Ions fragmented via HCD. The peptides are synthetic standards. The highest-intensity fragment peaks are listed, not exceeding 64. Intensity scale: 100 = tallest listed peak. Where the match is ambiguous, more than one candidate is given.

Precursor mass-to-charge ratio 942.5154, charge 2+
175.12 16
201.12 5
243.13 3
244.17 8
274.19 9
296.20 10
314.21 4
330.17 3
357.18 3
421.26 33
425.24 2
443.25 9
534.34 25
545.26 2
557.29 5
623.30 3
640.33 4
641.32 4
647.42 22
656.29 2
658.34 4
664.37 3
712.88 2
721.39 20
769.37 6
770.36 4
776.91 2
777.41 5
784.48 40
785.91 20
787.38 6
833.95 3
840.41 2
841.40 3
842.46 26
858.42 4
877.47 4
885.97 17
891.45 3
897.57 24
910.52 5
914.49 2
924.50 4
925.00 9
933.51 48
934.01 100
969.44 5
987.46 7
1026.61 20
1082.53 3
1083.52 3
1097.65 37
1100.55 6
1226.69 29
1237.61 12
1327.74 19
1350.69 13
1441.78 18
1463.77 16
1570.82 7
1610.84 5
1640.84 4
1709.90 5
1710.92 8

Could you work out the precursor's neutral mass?
Evaluating 2 × (m/z − 1.00728) gives 1883.016 Da.

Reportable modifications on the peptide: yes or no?
No.

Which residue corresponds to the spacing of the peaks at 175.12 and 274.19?
It works out to 99.07, which fits valine (V) (residue mass 99.07).

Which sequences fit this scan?
LSLENTEAELHLLFVR
Match confidence: almost certain, 99%
Other candidates: none

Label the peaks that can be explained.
{"y1": 175.12, "y2": 274.19, "y3": 421.26, "y4": 534.34, "y5": 647.42, "y6": 784.48, "y7": 897.57, "y8": 1026.61, "y9": 1097.65, "y10": 1226.69, "y11": 1327.74, "y11 2+": 664.37, "y12": 1441.78, "y12 2+": 721.39, "y13": 1570.82, "y13 2+": 785.91, "y14 2+": 842.46, "y15 2+": 885.97, "b2": 201.12, "b3": 314.21, "b4": 443.25, "b5": 557.29, "b6": 658.34, "b7": 787.38, "b8": 858.42, "b9": 987.46, "b10": 1100.55, "b11": 1237.61, "b12": 1350.69, "b13": 1463.77, "b14": 1610.84, "b15": 1709.90, "y12-NH3 2+": 712.88, "y13-H2O 2+": 776.91, "y13-NH3 2+": 777.41, "y14-NH3 2+": 833.95, "y15-NH3 2+": 877.47, "b3-H2O": 296.20, "b4-H2O": 425.24, "b6-H2O": 640.33, "b6-NH3": 641.32, "b7-H2O": 769.37, "b7-NH3": 770.36, "b8-H2O": 840.41, "b8-NH3": 841.40, "b9-H2O": 969.44, "b10-H2O": 1082.53, "b10-NH3": 1083.52, "prec-H2O 2+": 933.51, "prec-NH3 2+": 934.01, "int(LE)": 243.13, "int(SLE)": 330.17, "int(LEN)": 357.18, "b15 M+1": 1710.92}

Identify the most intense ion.
m/z 934.01: prec-NH3 2+, the whole peptide after loss of ammonia.

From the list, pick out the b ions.
b2, b3, b4, b5, b6, b7, b8, b9, b10, b11, b12, b13, b14 and b15.